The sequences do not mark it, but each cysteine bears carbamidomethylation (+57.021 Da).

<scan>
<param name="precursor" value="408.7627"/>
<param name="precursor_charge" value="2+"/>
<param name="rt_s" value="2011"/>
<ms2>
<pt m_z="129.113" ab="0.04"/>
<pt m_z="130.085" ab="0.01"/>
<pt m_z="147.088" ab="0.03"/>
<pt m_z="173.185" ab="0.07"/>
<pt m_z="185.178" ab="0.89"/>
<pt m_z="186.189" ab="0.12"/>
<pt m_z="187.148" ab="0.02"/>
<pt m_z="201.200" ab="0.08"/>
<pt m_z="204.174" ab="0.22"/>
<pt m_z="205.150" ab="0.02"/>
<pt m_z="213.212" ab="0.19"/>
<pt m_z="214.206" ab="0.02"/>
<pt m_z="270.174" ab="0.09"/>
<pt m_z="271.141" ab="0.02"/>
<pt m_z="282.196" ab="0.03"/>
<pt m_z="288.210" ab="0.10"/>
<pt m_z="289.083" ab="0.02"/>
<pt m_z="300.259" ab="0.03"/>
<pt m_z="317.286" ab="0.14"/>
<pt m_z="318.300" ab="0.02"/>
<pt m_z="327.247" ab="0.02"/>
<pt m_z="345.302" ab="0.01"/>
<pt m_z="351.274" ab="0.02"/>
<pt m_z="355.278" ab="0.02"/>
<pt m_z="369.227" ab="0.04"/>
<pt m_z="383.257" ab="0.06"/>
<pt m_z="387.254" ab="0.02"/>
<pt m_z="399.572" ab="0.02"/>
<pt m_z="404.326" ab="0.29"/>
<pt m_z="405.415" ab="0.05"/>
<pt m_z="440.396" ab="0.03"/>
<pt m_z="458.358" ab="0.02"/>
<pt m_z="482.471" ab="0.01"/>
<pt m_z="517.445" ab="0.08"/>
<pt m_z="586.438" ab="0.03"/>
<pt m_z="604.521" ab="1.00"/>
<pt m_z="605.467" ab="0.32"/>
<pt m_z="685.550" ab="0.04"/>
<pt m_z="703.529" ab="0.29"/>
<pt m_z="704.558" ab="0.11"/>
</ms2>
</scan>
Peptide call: IVSISLGK, probability 0.60
Measured neutral mass: 815.511 Da
Ions assigned: 130.085 y1-NH3

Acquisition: Note that fragmentation was by HCD. Source: synthetic peptides.